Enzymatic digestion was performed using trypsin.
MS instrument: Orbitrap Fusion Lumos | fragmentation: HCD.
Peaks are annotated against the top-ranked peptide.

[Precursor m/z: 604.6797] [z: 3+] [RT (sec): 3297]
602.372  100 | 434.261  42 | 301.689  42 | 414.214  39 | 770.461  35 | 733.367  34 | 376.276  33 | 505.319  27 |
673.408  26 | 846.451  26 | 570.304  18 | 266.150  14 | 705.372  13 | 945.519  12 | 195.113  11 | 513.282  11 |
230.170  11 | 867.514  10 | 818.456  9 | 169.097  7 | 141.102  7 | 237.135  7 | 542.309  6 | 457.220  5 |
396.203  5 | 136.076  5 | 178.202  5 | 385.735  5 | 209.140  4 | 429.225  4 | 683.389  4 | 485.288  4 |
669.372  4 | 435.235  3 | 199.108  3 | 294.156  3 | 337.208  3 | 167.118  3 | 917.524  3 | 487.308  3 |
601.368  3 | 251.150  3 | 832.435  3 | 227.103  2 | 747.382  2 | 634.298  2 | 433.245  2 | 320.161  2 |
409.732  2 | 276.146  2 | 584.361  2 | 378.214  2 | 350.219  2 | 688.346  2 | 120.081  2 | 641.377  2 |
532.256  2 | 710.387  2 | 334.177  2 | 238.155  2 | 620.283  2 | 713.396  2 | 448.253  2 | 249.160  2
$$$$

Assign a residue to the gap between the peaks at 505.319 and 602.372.
Observed 97.053, residue mass 97.053, matched to proline (P).

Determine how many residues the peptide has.
It contains 14 residues.

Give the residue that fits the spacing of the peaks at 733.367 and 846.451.
Here the gap is 113.084, a match for leucine or isoleucine (L/I) with its residue mass of 113.084.

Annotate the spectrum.
ion	m/z
y1	376.276
y2	505.319
y3	602.372
y3++	301.689
y4	673.408
y4++	337.208
y5	770.461
y5++	385.735
y6	867.514
y6++	434.261
b3	414.214
b4	513.282
b5	570.304
b6	733.367
b7	846.451
b8	945.519
y2-H2O	487.308
y3-H2O	584.361
y10-H2O++	641.377
b3-H2O	396.203
a2	249.160
a4	485.288
a5	542.309
a6	705.372
a7	818.456
a8	917.524
int(PA-CO)	141.102
int(PP-CO)	167.118
int(PA)	169.097
int(PP)	195.113
int(PE-CO)	199.108
int(HV-CO)	209.140
int(PE)	227.103
int(HV)	237.135
int(LH)	251.150
int(PPA)	266.150
int(HVG)	294.156
int(VGY)	320.161
int(GYI)	334.177
int(LHV)	350.219
int(VGYI)	433.245
int(HVGY)	457.220
immonium Y	136.076
intact tag	230.170

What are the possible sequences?
YLHVGYIVPPAPEK[TMT6plex] 0.99

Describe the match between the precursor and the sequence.
The error is -0.6 ppm, given a calculated m/z of 604.6801.